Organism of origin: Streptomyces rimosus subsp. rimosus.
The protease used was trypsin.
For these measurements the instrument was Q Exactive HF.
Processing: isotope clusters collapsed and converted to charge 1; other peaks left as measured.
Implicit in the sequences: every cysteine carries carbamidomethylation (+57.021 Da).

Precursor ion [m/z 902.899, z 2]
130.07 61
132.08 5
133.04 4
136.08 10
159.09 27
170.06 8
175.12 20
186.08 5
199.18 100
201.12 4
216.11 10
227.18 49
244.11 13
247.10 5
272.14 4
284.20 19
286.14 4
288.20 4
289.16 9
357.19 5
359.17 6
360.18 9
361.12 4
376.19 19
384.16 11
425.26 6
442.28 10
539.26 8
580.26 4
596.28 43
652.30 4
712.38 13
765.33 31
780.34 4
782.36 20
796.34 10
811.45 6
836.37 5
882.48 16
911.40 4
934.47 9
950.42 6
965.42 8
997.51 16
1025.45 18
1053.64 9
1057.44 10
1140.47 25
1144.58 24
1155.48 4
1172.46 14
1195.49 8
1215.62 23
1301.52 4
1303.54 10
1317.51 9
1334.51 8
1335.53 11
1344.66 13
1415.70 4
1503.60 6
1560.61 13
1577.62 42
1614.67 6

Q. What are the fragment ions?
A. y10+ (1144.58), y11+ (1215.62), y1+ (175.12), y9+ (997.51), y8+ (882.48), y6+ (712.38), y12+ (1344.66), y3+ (425.26), y7+ (811.45), y2+ (288.20), Imm-C(cam) (133.04), y13+ (1415.70)

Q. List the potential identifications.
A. GGDCAEAFDAVSAEHIR (prob. 99%)

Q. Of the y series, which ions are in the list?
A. y1, y2, y3, y6, y7, y8, y9, y10, y11, y12 and y13.

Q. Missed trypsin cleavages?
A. No missed sites.

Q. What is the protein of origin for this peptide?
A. Phospho-2-dehydro-3-deoxyheptonate aldolase (aroH2, A0ABY3Z8L0), residues 70 to 86.